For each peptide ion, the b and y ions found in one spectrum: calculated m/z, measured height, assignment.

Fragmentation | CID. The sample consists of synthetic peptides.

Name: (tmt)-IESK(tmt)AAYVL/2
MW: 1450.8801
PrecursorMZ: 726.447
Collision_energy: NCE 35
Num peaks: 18
343.254 4 b1
394.234 2 y3
447.287 1 y6^2+
458.797 6 b4^2+
465.271 2 y4
472.297 7 b2
494.316 12 b5^2+
529.834 34 b6^2+
536.308 2 y5
559.329 2 b3
611.366 99 b7^2+
660.900 100 b8^2+
893.566 1 y6
980.598 7 y7
987.624 1 b5
1058.661 1 b6
1109.640 8 y8
1221.724 2 b7

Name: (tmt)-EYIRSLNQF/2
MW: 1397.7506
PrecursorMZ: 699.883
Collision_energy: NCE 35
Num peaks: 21
294.145 3 y2
359.213 24 b1
382.706 1 y6^2+
396.234 14 b4^2+
408.188 4 y3
439.248 1 y7^2+
439.750 8 b5^2+
496.292 7 b6^2+
521.272 2 y4
522.276 19 b2
553.314 37 b7^2+
608.304 27 y5
617.343 100 b8^2+
635.360 31 b3
764.405 12 y6
791.461 13 b4
877.489 16 y7
878.493 9 b5
991.577 6 b6
1040.552 34 y8
1105.620 11 b7

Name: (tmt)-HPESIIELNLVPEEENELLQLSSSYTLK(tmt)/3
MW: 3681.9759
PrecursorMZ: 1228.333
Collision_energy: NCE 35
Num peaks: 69
367.229 2 b1
376.276 9 y1
377.239 2 y4^2+
397.224 1 b5^2+
453.766 1 b6^2+
489.360 6 y2
518.287 7 b7^2+
564.329 1 y8^2+
574.829 8 b8^2+
590.407 10 y3
593.324 3 b3
628.358 2 y9^2+
631.851 15 b9^2+
680.357 5 b4
684.900 3 y10^2+
688.393 34 b10^2+
737.927 8 b11^2+
741.442 1 y11^2+
753.471 13 y4
786.453 2 b12^2+
793.441 8 b5
805.964 3 y12^2+
840.503 15 y5
850.975 2 b13^2+
862.985 2 y13^2+
906.525 14 b6
915.496 5 b14^2+
927.535 28 y6
980.017 5 b15^2+
992.028 4 y15^2+
1014.567 55 y7
1035.567 15 b7
1037.039 6 b16^2+
1056.549 5 y16^2+
1101.560 16 b17^2+
1105.076 57 y17^2+
1127.651 35 y8
1148.651 14 b8
1154.610 9 y18^2+
1158.102 9 b18^2+
1211.152 9 y19^2+
1214.644 4 b19^2+
1255.710 22 y9
1262.694 9 b9
1278.673 25 b20^2+
1324.715 4 y21^2+
1335.215 36 b21^2+
1368.794 16 y10
1375.778 18 b10
1378.731 15 b22^2+
1389.237 5 y22^2+
1422.247 5 b23^2+
1445.779 1 y23^2+
1465.763 7 b24^2+
1474.847 100 b11
1481.878 9 y11
1545.837 2 y25^2+
1547.295 4 b25^2+
1571.899 2 b12
1597.819 9 b26^2+
1610.920 4 y12
1654.361 6 b27^2+
1658.884 3 y27^2+
1700.942 2 b13
1724.963 2 y13
1829.985 3 b14
1854.006 1 y14
1959.027 1 b15
1983.048 1 y15